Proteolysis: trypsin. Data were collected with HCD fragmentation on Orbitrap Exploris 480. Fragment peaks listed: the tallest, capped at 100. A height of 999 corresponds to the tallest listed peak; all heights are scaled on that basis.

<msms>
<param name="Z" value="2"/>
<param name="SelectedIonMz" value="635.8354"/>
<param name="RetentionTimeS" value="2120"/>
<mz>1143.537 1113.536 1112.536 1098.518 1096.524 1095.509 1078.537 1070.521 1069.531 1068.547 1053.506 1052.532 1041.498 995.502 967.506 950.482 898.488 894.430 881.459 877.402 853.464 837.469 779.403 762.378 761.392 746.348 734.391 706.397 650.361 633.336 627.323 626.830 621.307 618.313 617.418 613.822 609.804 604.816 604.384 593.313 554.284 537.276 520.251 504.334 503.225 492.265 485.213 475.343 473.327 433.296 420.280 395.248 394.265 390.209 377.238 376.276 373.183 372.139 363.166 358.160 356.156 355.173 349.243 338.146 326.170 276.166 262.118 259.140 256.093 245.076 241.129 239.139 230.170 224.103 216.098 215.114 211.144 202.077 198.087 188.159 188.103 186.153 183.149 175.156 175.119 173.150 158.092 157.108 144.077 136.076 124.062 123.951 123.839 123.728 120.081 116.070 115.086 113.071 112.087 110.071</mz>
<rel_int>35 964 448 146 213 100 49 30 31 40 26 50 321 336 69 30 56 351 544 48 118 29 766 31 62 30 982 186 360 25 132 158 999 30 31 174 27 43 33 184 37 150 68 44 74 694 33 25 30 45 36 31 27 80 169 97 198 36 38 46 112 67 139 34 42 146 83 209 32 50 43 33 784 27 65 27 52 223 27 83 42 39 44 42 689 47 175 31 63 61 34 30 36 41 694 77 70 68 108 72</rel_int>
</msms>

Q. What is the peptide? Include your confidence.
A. (tmt)-FDEIFNTR (very strong)

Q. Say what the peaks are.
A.
175.119	y_1 +R
276.166	y_2 +T
390.209	y_3 +N
537.276	y_4 +F
650.361	y_5 +I
779.403	y_6 +E
894.430	y_7 +D
377.238	b_1 +(tmt)-F
492.265	b_2 +D
621.307	b_3 +E
734.391	b_4 +I
881.459	b_5 +F
995.502	b_6 +N
157.108	y_1-H2O
158.092	y_1-NH3
259.140	y_2-NH3
373.183	y_3-NH3
520.251	y_4-NH3
633.336	y_5-NH3
761.392	y_6-H2O
762.378	y_6-NH3
877.402	y_7-NH3
1078.537	b_7-H2O
349.243	a_1
593.313	a_3
706.397	a_4
853.464	a_5
967.506	a_6
626.830	precursor-H2O++
627.323	precursor-NH3++
188.103	NT-CO internal
198.087	NT-H2O internal
216.098	NT internal
245.076	DE internal
262.118	FN internal
358.160	DEI internal
363.166	FNT internal
112.087	imm R-NH3
120.081	imm F
230.170	tag ion

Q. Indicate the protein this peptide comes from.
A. Glucosidase (EU348_11910, A0A411DNE7, Chryseobacterium indologenes), residues 322 to 329; number of other genes with the same peptide: 1.

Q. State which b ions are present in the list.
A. b1, b2, b3, b4, b5 and b6.

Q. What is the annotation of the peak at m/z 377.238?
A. m/z 377.238 is labelled b_1, which refers to the first residue (F), charge 1+.

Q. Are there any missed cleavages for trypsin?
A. It has none.